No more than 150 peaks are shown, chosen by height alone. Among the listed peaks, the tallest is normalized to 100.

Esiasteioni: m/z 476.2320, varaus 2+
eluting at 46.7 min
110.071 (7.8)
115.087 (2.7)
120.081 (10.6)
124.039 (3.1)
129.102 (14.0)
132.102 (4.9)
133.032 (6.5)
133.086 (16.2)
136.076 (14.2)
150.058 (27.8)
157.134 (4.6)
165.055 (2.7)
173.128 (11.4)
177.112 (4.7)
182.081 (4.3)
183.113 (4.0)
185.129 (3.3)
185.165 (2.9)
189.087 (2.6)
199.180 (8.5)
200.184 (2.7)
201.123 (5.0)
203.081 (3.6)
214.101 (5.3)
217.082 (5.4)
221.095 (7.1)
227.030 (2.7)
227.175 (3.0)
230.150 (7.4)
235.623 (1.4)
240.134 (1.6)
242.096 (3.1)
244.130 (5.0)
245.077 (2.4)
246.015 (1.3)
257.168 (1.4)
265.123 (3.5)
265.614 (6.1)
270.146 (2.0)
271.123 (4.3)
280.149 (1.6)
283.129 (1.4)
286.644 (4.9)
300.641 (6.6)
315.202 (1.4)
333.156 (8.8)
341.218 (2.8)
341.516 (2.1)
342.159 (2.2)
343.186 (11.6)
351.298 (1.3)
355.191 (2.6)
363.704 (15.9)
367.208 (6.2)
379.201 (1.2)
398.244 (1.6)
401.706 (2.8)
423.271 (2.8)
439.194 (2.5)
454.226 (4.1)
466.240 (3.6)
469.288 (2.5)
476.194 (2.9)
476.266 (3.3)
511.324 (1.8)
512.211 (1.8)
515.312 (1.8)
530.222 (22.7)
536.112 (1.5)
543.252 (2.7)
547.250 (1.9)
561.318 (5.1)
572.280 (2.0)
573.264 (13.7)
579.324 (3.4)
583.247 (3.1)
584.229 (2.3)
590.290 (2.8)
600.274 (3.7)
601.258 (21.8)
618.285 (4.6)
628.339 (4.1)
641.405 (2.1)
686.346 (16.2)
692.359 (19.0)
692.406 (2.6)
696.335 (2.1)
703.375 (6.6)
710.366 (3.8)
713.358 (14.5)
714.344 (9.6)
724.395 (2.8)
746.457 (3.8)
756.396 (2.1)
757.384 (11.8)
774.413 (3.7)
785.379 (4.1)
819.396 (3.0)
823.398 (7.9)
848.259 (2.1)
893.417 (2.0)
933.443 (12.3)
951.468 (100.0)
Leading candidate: QMMRAIAM
Estimated probability: 0.99
Not ruled out: none close
Formula: C38H70N12O10S3
Calculated mass: 950.4500 Da
Precursor mass error: -0.6 ppm
Share of listed intensity explained: 26%
Bond coverage: 7 of 7
Protein's organism: Homo sapiens
Precursor neutral mass: 950.449 Da
Ion assignments: 150.058 = y1+ | 221.095 = y2+ | 561.318 = y5+ | 692.359 = y6+ | 823.398 = y7+ | 547.250 = b4+ | 618.285 = b5+ | 401.706 = b7++ | 242.096 = b2-H2O+ | 530.222 = b4-NH3+ | 265.123 = b4-H2O++ | 265.614 = b4-NH3++ | 600.274 = b5-H2O+ | 601.258 = b5-NH3+ | 300.641 = b5-H2O++ | 713.358 = b6-H2O+ | 714.344 = b6-NH3+ | 785.379 = b7-NH3+ | 590.290 = a5+

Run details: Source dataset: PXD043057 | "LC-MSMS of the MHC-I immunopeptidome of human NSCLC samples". The specimen is from Homo sapiens. Sample conditions: material: lung tumor tissue; clinical group: non-small cell lung carcinoma; extract: MHC class I immunoprecipitation (W6/32), eluted peptides. Undigested sample; no protease applied. Acquisition was done on orbitrap.